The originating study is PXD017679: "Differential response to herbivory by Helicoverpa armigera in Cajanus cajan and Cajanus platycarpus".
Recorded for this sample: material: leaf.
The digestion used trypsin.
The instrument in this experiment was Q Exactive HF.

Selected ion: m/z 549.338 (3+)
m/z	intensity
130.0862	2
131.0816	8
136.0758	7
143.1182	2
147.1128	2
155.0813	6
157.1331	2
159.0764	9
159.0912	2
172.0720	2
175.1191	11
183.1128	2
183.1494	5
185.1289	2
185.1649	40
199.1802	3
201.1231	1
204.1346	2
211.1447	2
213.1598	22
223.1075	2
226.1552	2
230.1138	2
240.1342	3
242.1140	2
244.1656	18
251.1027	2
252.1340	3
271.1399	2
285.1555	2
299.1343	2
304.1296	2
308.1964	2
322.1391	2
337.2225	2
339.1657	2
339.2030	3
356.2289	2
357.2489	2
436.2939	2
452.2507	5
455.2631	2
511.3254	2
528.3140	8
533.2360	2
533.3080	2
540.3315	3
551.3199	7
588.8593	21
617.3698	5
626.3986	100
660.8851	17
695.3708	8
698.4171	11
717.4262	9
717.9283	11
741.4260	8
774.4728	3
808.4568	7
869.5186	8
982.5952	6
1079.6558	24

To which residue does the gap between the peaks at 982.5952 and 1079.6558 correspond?
The gap is 97.0606, which matches proline (P), residue mass 97.0528.

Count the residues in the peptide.
Length: 16 residues.

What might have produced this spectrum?
VLISGPPIKDPGALLR - almost certain

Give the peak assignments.
y(6)+ at 626.3986; a(2)+ at 185.1649; y(10)+ at 1079.6558; b(2)+ at 213.1598; y(11)++ at 588.8593; y(13)++ at 660.8851; y(14)++ 13C at 717.9283; y(1)+ at 175.1191; y(14)++ at 717.4262; y(8)+ at 869.5186; y(7)+ at 741.4260; PPIKD internal at 551.3199; y(9)+ at 982.5952; GP internal at 155.0813; y(12)++ at 617.3698; PI-CO internal at 183.1494; y(10)++ at 540.3315; GPP internal at 252.1340; PGAL internal at 339.2030; PPI internal at 308.1964; PPIK internal at 436.2939; AL internal at 185.1289; AL-CO internal at 157.1331; PI internal at 211.1447; SGP internal at 242.1140; IS-H2O internal at 183.1128; SGPP internal at 339.1657; IS internal at 201.1231

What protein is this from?
peptidylprolyl isomerase (KK1_046615, A0A151QQR2), residues 101 to 116.

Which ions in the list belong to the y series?
y1, y6, y7, y8, y9, y10, y11, y12, y13 and y14.